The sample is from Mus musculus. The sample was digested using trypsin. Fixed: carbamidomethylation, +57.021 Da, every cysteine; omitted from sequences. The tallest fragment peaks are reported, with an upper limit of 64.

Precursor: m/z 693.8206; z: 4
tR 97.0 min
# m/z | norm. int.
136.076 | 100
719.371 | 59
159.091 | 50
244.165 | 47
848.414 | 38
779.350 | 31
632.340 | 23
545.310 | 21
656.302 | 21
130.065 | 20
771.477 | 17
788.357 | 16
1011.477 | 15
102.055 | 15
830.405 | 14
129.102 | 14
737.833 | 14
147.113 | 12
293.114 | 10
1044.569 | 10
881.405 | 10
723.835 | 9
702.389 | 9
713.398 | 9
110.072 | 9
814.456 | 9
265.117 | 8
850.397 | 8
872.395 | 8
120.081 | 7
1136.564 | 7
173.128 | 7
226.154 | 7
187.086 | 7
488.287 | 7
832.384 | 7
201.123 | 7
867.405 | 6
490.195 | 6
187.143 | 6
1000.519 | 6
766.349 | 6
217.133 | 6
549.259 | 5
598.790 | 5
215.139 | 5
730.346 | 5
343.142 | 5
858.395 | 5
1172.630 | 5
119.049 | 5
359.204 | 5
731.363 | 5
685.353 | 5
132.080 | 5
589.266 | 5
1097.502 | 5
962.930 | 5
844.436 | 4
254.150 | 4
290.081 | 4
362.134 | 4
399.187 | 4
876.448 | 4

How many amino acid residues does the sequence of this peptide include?
23 residues.

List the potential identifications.
LSCEVKDQHVDYTWYESSGPFPK, very high, 99%

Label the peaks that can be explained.
102.055 E immonium | 110.072 H immonium | 120.081 F immonium | 129.102 y1-H2O | 136.076 Y immonium | 147.113 y1 | 159.091 W immonium | 173.128 a2 | 201.123 b2 | 226.154 y2-H2O | 244.165 y2 | 265.117 int. YT | 290.081 int. CE | 293.114 int. YE | 343.142 b3-H2O | 488.287 y4 | 490.195 b4 | 545.310 y5 | 549.259 b9²⁺ | 589.266 b5 | 598.790 b10²⁺ | 632.340 y6 | 656.302 b11²⁺ | 719.371 y7 | 737.833 b12²⁺ | 779.350 b13-H2O²⁺ | 788.357 b13²⁺ | 830.405 y8-H2O | 832.384 b7 | 848.414 y8 | 872.395 b14-H2O²⁺ | 881.405 b14²⁺ | 962.930 b15²⁺ | 1011.477 y9 | 1097.502 b9

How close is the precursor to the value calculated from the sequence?
Theory gives m/z 693.8207; the error is then -0.2 ppm.